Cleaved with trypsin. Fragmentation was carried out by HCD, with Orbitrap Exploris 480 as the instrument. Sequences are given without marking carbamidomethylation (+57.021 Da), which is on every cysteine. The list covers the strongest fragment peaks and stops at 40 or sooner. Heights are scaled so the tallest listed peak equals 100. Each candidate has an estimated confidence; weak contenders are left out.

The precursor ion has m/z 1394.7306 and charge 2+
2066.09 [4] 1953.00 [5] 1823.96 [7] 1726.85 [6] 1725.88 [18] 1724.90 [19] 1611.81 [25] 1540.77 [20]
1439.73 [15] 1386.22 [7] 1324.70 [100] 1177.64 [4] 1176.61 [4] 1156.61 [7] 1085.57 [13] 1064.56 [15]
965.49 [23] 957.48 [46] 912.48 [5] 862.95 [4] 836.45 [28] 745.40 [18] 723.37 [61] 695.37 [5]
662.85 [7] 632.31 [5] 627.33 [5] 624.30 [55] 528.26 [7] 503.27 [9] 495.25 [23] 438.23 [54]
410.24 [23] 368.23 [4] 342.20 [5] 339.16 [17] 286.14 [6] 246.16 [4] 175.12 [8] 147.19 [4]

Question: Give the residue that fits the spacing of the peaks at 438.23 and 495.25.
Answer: The spacing of 57.02 matches glycine (G), whose residue mass is 57.02.

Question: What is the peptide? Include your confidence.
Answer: [Gln->pyro-Glu]-QINVGEVLEVLATDPAAKPDIEAWAR
ID confidence: 0.99
Lower-ranked matches: none close

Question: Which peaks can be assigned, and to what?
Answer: 175.12 y(1), 246.16 y(2), 286.14 int(VGE), 339.16 b(3), 342.20 int(EVL), 368.23 int(PAAK), 410.24 a(4), 438.23 b(4), 495.25 b(5), 503.27 y(4), 624.30 b(6), 632.31 y(5), 695.37 a(7), 723.37 b(7), 745.40 y(6), 836.45 b(8), 862.95 y(16)²⁺, 912.48 y(17)²⁺, 957.48 y(8), 965.49 b(9), 1064.56 b(10), 1085.57 y(9), 1156.61 y(10), 1177.64 b(11), 1324.70 y(12), 1386.22 prec-NH3²⁺, 1439.73 y(13), 1540.77 y(14), 1611.81 y(15), 1724.90 y(16), 1823.96 y(17), 1953.00 y(18), 2066.09 y(19)

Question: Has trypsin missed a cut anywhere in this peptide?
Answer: Count: 0.

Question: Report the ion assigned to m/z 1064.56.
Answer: m/z 1064.56 is due to b(10), that is, the first 10 residues (QINVGEVLEV), charge 1+.

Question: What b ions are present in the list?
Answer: b3, b4, b5, b6, b7, b8, b9, b10 and b11.

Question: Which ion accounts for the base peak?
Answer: Peak m/z 1324.70 -> y(12): the last 12 residues (PAAKPDIEAWAR), charge 1+.